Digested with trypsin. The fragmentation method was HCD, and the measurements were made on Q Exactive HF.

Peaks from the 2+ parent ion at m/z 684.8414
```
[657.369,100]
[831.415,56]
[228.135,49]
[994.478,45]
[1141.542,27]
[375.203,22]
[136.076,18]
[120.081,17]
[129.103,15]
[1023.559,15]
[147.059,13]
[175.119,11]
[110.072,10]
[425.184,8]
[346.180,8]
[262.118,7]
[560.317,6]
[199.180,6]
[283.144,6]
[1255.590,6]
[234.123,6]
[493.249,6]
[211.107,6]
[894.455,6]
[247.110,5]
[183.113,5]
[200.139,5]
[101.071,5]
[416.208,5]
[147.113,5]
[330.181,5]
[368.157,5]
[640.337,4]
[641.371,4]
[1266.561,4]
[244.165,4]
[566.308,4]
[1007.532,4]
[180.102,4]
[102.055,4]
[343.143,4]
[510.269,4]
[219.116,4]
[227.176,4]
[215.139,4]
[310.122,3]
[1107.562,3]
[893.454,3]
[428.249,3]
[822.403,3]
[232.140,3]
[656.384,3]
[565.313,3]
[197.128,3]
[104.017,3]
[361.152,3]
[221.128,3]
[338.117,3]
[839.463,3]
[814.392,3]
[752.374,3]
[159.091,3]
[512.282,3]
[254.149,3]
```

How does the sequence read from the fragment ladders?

The precursor at m/z 684.8414 with charge 2+ has a neutral mass of 1367.668 Da.

Series: y; read from: C-terminus; start: water plus a proton (19.018):
y1 175.119: +156.101 = R
y2 232.140: +57.021 = G
y? 560.317: +328.177 = residues left unassigned
y? 657.369: +97.052 = P
y? 831.415: +174.046 = tentatively S + S
y? 994.478: +163.063 = Y
y? 1141.542: +147.064 = F
y? 1255.590: +114.048 = N
MH+ exceeds the last y ion by 113.09, corresponding to L/I

b series | from N-terminus | start H+ (1.007):
b2 228.135: +227.128 = a gap that could be A + R, or L/I + N, or Q + V
b3 375.203: +147.068 = F

So far the sequence reads LNFY[174.046]P[328.177]GR, with masses in place of the unread parts. Any L could be I.

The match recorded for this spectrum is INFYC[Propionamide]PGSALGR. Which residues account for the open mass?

Gap 174.046 -> C[Propionamide] (174.046)
Gap 328.177 -> GSAL (328.175)
Total: 1367.666 Da calculated, 1367.668 Da from the precursor.

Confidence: fairly confident, 90%
Peak labels: y7 657.369 | y8 831.415 | b2 228.135 | y9 994.478 | y10 1141.542 | b3 375.203 | imm. Y 136.076 | imm. F 120.081 | y1 175.119 | NFY internal 425.184 | NF internal 262.118 | y6 560.317 | y11 1255.590 | NF-CO internal 234.123 | b2-NH3 211.107 | a2 200.139 | y8++ 416.208 | y7-NH3 640.337 | YC[Propionamide]-CO internal 310.122 | y2 232.140 | YC[Propionamide] internal 338.117 | y8-NH3 814.392